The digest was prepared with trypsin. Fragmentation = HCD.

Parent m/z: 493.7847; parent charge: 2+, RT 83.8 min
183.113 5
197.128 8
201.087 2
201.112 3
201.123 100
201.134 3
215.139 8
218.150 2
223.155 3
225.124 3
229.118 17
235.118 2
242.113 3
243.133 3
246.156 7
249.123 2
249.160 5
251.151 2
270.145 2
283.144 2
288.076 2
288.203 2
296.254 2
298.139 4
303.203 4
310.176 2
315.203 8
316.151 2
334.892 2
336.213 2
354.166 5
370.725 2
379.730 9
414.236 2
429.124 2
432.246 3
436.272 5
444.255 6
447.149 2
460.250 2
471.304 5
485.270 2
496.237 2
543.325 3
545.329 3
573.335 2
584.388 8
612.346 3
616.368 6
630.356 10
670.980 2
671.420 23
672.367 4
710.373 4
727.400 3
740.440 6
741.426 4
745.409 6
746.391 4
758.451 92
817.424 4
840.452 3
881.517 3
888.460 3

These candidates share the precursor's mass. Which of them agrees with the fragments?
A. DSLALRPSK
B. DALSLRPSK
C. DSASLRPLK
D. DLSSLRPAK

The answer is DLSSLRPAK, option D. Ion types: b and y; matched: 5 for A, 2 for B, 2 for C and 13 for D.

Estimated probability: 0.99
Peak identities:
m/z 201.12: a2
m/z 218.15: y2
m/z 229.12: b2
m/z 298.14: b3-H2O
m/z 315.20: y3
m/z 316.15: b3
m/z 336.21: y6 2+
m/z 370.73: y7-H2O 2+
m/z 379.73: y7 2+
m/z 436.27: y8 2+
m/z 444.26: int. SSLR
m/z 471.30: y4
m/z 485.27: precursor-NH3 2+
m/z 584.39: y5
m/z 671.42: y6
m/z 672.37: b6
m/z 740.44: y7-H2O
m/z 741.43: y7-NH3
m/z 758.45: y7
m/z 840.45: b8
Apparently also in the isolation window: ELEALEGVK [z=2] - b2 243.13, y3 303.20, y4 432.25, y5 545.33, y6 616.37, y7 745.41